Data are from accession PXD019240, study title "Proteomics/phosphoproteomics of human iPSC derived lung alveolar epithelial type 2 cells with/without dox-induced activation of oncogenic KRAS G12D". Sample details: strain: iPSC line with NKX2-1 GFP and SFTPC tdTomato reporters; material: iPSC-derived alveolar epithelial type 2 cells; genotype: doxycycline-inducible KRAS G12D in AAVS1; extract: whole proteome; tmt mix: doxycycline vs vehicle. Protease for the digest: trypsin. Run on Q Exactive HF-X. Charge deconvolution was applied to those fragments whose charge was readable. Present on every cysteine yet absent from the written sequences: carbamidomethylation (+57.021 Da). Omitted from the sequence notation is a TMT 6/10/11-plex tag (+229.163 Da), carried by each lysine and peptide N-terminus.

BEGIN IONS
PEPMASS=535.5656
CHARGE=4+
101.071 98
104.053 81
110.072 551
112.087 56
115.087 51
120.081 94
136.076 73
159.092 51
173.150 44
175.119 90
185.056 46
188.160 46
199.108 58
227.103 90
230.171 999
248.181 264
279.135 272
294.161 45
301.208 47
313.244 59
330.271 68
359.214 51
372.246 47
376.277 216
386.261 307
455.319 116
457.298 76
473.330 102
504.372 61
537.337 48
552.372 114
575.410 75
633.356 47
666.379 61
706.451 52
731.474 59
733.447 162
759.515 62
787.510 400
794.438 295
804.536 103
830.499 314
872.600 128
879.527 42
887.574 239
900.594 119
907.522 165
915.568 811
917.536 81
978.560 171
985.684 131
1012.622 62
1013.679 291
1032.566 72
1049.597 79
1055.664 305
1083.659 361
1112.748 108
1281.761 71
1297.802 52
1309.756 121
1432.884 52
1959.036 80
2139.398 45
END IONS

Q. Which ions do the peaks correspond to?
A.
ion	m/z
whole tag	230.171
b4	915.568
b3	787.510
b6	1083.659
y5	830.499
a6	1055.664
y2	279.135
a4	887.574
y4	733.447
b8	1309.756
internal-PPK	552.372
immonium Q	101.071
immonium Y	136.076
a8	1281.761
b5	1012.622
a3	759.515
b1	359.214

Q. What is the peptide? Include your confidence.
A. EAKQPAPEPPKPY
Chance of being right: 99%
Other candidates: none found